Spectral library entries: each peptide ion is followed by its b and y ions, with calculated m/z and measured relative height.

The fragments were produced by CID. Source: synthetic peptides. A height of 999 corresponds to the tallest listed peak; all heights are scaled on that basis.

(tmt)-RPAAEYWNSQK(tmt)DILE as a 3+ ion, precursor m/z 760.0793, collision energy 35
377.724 307 b5++
386.271 77 b1
459.256 231 b6++
552.295 307 b7++
609.317 845 b8++
625.398 154 b4
652.833 231 b9++
716.862 538 b10++
846.513 307 y5
895.491 384 b11++
917.504 307 b6
953.005 999 b12++
974.572 154 y6
1009.547 692 b13++
1061.604 692 y7
1066.089 154 b14++
1103.583 154 b7
1175.647 154 y8
1217.626 77 b8

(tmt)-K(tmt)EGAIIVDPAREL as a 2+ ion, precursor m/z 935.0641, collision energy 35
400.219 20 y7++
585.336 849 y5
587.428 60 b1
642.900 40 b8++
691.426 50 b9++
700.362 130 y6
716.471 50 b2
773.492 10 b3
799.431 10 y7
804.995 80 b11++
844.529 60 b4
869.517 200 b12++
912.515 30 y8
957.613 60 b5
1070.697 50 b6
1153.658 30 y11
1169.766 50 b7
1282.700 20 y12
1284.793 999 b8

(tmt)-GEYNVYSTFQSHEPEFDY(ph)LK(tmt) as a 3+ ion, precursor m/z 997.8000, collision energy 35
376.276 130 y1
416.234 10 b2
489.360 50 y2
562.267 10 y6++
579.298 20 b3
610.794 20 y7++
675.315 20 y8++
693.341 60 b4
732.389 190 y3
743.844 80 y9++
787.360 70 y10++
792.409 120 b5
821.889 100 b12++
847.416 70 y4
851.390 30 y11++
886.410 999 b13++
924.924 60 y12++
934.936 150 b14++
955.472 200 b6
975.448 70 y13++
1018.964 10 y14++
1042.504 80 b7
1072.992 40 b16++
1100.495 40 y15++
1123.527 70 y6
1130.505 170 b17++
1143.552 70 b8
1150.030 10 y16++
1207.051 20 y17++
1220.580 679 y7
1252.020 50 b18++
1288.583 40 y18++
1290.620 70 b9
1308.562 70 b19++
1349.623 20 y8
1418.679 160 b10
1486.682 20 y9
1505.711 90 b11
1573.714 10 y10
1642.770 20 b12
1771.812 20 b13

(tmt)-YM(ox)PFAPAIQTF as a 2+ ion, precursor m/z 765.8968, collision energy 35
267.134 50 y2
393.234 100 b1
395.193 150 y3
508.277 50 y4
540.269 100 b2
579.314 25 y5
637.322 50 b3
676.366 825 y6
747.404 225 y7
784.390 200 b4
855.427 999 b5
991.525 75 y9
1023.517 175 b7
1136.601 450 b8
1138.560 275 y10
1264.660 125 b9

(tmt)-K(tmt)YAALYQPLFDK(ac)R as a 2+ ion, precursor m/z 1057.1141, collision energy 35
345.224 699 y2
460.251 40 y3
473.261 90 y7++
584.860 80 b6++
587.428 470 b1
607.320 40 y4
648.889 250 b7++
697.416 20 b8++
720.404 30 y5
750.491 310 b2
753.958 40 b9++
817.457 569 y6
821.529 400 b3
827.492 60 b10++
885.006 70 b11++
892.566 500 b4
945.515 110 y7
970.058 160 b12++
1005.650 509 b5
1108.579 310 y8
1168.713 470 b6
1221.663 250 y9
1292.700 280 y10
1296.772 999 b7
1363.737 290 y11
1393.824 20 b8
1506.908 90 b9
1526.800 430 y12
1653.977 70 b10
1769.004 809 b11
1939.109 100 b12

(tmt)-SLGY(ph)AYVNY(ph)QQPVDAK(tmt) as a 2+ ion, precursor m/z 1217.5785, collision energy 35
376.276 120 y1
430.286 100 b2
447.313 629 y2
487.308 70 b3
562.340 190 y3
629.308 20 y8++
661.408 50 y4
686.329 20 y9++
730.337 150 b4
758.461 859 y5
801.375 210 b5
886.520 110 y6
964.438 290 b6
974.428 30 y13++
1002.939 20 y14++
1014.578 120 y7
1059.481 10 y15++
1063.506 559 b7
1177.549 999 b8
1257.608 140 y8
1371.651 380 y9
1420.579 120 b9
1470.719 210 y10
1548.637 210 b10
1633.782 180 y11
1676.696 519 b11
1704.820 90 y12
1872.817 140 b13
1947.849 30 y13
1987.844 350 b14

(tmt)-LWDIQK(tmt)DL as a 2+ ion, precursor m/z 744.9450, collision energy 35
343.254 120 b1
529.334 70 b2
573.821 10 y7++
604.387 60 y3
621.884 160 b6++
644.361 579 b3
679.398 999 b7++
732.445 100 y4
757.445 40 b4
845.529 480 y5
885.503 60 b5
960.556 110 y6
1146.636 190 y7